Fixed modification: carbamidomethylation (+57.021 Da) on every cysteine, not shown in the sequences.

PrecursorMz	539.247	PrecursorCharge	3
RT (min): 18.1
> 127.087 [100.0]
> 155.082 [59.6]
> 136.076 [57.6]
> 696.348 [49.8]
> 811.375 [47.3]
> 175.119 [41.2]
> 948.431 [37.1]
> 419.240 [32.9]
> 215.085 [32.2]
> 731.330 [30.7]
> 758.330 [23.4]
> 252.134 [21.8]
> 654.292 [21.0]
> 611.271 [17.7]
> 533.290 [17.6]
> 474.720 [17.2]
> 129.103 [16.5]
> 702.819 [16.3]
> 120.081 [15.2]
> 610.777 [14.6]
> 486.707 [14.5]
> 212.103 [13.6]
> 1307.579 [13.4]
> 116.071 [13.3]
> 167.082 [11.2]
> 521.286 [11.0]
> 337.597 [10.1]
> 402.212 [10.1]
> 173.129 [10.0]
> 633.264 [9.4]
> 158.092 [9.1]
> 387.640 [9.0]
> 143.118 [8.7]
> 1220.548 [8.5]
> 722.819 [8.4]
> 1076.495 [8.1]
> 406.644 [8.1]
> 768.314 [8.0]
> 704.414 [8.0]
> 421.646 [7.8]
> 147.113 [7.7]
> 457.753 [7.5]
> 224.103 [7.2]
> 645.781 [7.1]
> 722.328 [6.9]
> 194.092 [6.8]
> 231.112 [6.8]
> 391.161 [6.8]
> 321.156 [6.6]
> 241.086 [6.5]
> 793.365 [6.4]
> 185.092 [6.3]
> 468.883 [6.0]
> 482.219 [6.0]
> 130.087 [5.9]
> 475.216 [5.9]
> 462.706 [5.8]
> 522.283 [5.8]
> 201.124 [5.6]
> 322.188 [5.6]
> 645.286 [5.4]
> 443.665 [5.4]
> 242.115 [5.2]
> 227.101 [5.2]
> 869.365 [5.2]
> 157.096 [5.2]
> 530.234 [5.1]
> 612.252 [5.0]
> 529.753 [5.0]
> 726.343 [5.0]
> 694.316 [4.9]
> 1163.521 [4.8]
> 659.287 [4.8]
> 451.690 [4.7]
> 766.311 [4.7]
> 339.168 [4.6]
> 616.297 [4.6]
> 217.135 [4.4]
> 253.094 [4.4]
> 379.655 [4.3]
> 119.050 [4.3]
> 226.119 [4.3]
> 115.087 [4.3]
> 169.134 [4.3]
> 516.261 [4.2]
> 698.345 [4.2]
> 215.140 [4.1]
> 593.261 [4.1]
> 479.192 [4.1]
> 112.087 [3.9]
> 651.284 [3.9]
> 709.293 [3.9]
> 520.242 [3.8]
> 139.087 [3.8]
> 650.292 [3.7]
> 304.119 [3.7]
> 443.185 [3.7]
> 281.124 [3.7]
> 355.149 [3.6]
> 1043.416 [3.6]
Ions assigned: 175.12 [y1], 322.19 [y2], 419.24 [y3], 696.35 [y5], 811.38 [y6], 948.43 [y7], 474.72 [y7++], 1076.50 [y8], 1163.52 [y9], 1220.55 [y10], 610.78 [y10++], 1307.58 [y11], 654.29 [y11++], 702.82 [y12++], 468.88 [y12+++], 731.33 [y13++], 520.24 [y14+++], 155.08 [b2], 212.10 [b3], 158.09 [y1-NH3], 402.21 [y3-NH3], 516.26 [y4-NH3], 793.37 [y6-H2O], 530.23 [y8-NH3++], 645.29 [y11-H2O++], 645.78 [y11-NH3++], 722.33 [y13-H2O++], 722.82 [y13-NH3++], 194.09 [b3-H2O], 650.29 [b8-H2O], 451.69 [b10-H2O++], 127.09 [a2], 157.10 [int. PS-CO], 167.08 [int. PS-H2O], 185.09 [int. PS], 224.10 [int. GPS-H2O], 242.12 [int. GPS], 252.13 [int. PGP], 253.09 [int. HD], 339.17 [int. PGPS], 112.09 [immonium R-NH3], 120.08 [immonium F], 136.08 [immonium Y]
Interpretation: GPGPSGSQHDYNPFR, probability 0.99
Mods: none
Molecular formula: C70H98N22O23
Calculated monoisotopic mass: 1614.7175 Da
Share of listed intensity explained: 64%
Bond coverage: 13 of 14
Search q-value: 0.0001
From protein: SCF-associated factor 1 (SAF1, P38352)
Location: 218-232
Taxon: Saccharomyces cerevisiae
Precursor neutral mass: 1614.719 Da

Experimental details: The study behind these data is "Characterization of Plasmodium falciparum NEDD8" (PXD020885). The sample was obtained from Saccharomyces cerevisiae. Sample details: strain: BY4741; material: anti-HA immunoprecipitate of cell lysate; genotype: rub1 deletion expressing HA-tagged yeast Rub1; treatment: anti-HA immunoprecipitation; medium: YPD; extract: in-gel tryptic digest. Cleavage enzyme: trypsin. Fragment spectra were generated by HCD and measured on Q Exactive HF.